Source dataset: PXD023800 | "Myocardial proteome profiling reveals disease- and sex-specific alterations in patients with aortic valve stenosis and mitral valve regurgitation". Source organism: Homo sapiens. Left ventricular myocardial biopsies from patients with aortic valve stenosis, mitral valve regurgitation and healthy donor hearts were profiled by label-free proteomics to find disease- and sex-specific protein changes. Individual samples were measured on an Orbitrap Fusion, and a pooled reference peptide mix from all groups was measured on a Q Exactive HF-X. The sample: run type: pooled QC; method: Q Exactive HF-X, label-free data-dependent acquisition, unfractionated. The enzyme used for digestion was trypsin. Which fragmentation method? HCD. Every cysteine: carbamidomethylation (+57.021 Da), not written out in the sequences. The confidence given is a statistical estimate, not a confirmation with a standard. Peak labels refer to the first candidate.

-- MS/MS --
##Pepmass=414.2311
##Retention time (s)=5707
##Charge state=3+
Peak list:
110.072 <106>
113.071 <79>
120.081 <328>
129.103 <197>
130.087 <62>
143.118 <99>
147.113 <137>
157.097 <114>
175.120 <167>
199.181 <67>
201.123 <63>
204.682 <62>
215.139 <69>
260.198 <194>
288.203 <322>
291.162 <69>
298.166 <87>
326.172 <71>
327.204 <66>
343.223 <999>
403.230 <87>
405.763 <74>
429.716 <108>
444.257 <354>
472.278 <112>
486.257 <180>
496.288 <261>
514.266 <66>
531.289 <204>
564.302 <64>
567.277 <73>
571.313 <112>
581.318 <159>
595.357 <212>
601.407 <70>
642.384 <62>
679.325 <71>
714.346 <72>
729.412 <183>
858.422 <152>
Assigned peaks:
* 175.120 = y1
* 444.257 = y4
* 581.318 = y5
* 291.162 = y5²⁺
* 858.422 = y7
* 429.716 = y7²⁺
* 486.257 = y8²⁺
* 571.313 = y10²⁺
* 157.097 = b2
* 129.103 = a2
* 110.072 = H immonium
Best match: VGILSW(+3.99)HPTAR
Est. probability: 90%
Modifications: oxidation to kynurenine on W6
Theoretical neutral mass: 1239.6724 Da
Mass error: -0.8 ppm
Matched intensity: 28%
Bond coverage: 7 of 10
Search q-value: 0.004